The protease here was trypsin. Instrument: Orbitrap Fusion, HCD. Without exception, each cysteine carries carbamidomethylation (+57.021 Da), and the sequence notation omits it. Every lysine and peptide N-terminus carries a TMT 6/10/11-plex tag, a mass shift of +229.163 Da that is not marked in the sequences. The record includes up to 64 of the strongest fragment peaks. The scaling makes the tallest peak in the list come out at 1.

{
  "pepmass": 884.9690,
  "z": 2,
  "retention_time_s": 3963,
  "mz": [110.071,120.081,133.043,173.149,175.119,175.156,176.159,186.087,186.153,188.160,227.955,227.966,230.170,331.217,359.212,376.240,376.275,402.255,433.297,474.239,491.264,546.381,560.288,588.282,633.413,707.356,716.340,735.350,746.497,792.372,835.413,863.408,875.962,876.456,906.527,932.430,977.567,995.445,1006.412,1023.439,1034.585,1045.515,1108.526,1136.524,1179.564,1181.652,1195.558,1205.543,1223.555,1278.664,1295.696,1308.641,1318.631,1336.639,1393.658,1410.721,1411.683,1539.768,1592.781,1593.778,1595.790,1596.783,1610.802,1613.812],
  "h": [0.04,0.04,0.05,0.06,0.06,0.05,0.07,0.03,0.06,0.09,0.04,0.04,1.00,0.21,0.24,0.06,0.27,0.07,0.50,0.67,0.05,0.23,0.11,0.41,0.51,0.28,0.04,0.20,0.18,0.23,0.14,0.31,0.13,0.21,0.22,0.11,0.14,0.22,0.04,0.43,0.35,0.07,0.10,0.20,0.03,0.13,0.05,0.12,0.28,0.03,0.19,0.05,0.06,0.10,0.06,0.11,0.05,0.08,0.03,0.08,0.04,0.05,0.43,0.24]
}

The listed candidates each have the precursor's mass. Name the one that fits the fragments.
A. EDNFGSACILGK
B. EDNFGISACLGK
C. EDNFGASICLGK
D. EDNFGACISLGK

Answer: D, EDNFGACISLGK.

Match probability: 99%
Peak annotations: imm F at 120.08, imm C(cam) at 133.04, intact tag at 230.17, a1 at 331.22, b1 at 359.21, y1 at 376.28, y2 at 433.30, b2 at 474.24, y3 at 546.38, a3 at 560.29, b3 at 588.28, y4 at 633.41, a4 at 707.36, b4 at 735.35, y5 at 746.50, b5 at 792.37, a6 at 835.41, b6 at 863.41, precursor-H2O^2 at 875.96, precursor-NH3^2 at 876.46, y6 at 906.53, y7 at 977.57, a7 at 995.45, b7-NH3 at 1006.41, b7 at 1023.44, y8 at 1034.59, a8 at 1108.53, b8 at 1136.52, y9 at 1181.65, a9 at 1195.56, b9-H2O at 1205.54, b9 at 1223.56, y10-NH3 at 1278.66, y10 at 1295.70, a10 at 1308.64, b10-H2O at 1318.63, b10 at 1336.64, b11 at 1393.66, y11 at 1410.72